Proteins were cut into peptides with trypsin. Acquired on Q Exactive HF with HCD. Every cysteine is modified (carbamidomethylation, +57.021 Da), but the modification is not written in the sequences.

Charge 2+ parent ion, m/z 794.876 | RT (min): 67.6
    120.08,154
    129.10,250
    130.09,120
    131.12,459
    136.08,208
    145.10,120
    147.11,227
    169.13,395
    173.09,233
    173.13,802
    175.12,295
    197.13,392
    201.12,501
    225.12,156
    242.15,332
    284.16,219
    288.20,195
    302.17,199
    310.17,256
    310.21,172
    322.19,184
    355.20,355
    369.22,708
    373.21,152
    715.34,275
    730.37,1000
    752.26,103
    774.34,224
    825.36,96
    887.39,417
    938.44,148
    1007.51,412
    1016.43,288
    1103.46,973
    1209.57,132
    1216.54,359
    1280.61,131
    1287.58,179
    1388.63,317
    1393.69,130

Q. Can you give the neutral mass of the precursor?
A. 1587.737 Da, from (m/z − 1.00728) × 2.

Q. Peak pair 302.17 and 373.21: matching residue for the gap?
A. The separation is 71.04, consistent with alanine (A) at residue mass 71.04.

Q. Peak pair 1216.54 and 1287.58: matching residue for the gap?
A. The gap amounts to 71.04; the matching residue is alanine (A) at residue mass 71.04.

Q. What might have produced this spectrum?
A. TVTALSEGDTYEFR
Conf.: 99%

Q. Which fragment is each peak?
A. 1103.46: y9; 173.13: a2; 201.12: b2; 887.39: y7; 1216.54: y10; 355.20: b4-H2O; 1388.63: y12; 175.12: y1; 1016.43: y8; 715.34: y5; 173.09: int. TA; 284.16: b3-H2O; 136.08: Imm-Y; 302.17: b3; 322.19: y2; 1287.58: y11; 120.08: Imm-F; 373.21: b4; 145.10: int. TA-CO

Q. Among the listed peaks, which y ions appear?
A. y1, y2, y5, y7, y8, y9, y10, y11 and y12.

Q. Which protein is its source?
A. Titin (Ttn, A2ASS6), residues 30791 to 30804.